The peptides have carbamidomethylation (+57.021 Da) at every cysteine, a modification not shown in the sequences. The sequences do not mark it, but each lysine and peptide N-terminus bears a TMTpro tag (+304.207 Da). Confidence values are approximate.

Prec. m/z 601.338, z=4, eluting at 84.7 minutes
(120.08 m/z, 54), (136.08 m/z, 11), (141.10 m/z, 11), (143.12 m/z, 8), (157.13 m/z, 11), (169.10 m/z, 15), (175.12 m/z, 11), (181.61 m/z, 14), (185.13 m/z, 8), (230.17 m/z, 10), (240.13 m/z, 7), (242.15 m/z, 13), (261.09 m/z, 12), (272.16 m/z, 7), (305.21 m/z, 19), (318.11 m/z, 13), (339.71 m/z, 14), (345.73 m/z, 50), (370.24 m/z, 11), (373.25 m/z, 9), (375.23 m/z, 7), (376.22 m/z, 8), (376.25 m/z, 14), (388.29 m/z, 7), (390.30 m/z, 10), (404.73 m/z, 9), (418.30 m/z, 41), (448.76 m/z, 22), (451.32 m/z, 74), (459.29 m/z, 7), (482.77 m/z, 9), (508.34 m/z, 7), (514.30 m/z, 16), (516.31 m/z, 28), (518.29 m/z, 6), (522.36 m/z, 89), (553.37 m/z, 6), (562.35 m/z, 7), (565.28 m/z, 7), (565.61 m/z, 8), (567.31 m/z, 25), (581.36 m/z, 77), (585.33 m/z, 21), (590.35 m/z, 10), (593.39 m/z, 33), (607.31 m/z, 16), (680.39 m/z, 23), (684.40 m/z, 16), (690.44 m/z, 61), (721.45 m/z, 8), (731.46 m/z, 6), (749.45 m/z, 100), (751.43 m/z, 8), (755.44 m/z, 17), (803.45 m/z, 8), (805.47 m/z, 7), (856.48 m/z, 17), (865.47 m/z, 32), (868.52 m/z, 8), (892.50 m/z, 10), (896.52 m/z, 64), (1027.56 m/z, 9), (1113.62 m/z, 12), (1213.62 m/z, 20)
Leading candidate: LYPAFMEGIALSDPAAK
Match probability: 99%
Mods: only the fixed ones
Bond coverage: 12 of 16
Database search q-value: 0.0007
Protein's organism: Homo sapiens
Observed mass: 2401.323 Da
Residues the ladder does not order: P3-A4, E7-G8, I9-L11
Interpreted peaks:
y1	451.32
y2	522.36
y3	593.39
y4	690.44
y4++	345.73
y5	805.47
y6	892.50
b1	418.30
b2	581.36
b4	749.45
b5	896.52
b6	1027.56
b8	1213.62
a1	390.30
a2	553.37
a4	721.45
a5	868.52
int. PA-CO	141.10
int. IA-CO	157.13
int. PA	169.10
int. IA	185.13
int. PAA	240.13
int. GIA	242.15
int. ME	261.09
int. ALS	272.16
int. MEG	318.11
imm. F	120.08
imm. Y	136.08
tag ion	305.21

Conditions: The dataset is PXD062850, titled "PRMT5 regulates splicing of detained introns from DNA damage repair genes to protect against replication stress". Source species: Homo sapiens. Urea lysis, reduction and alkylation, chloroform-methanol precipitation, LysC/trypsin digestion, TMT labelling, basic pH reversed-phase fractionation (96 concatenated to 24, 12 analysed), LC-MS/MS on Orbitrap Eclipse. The sample: material: Merkel cell carcinoma cells. The enzyme used for digestion was trypsin. How were the spectra acquired? On Orbitrap Eclipse, using HCD.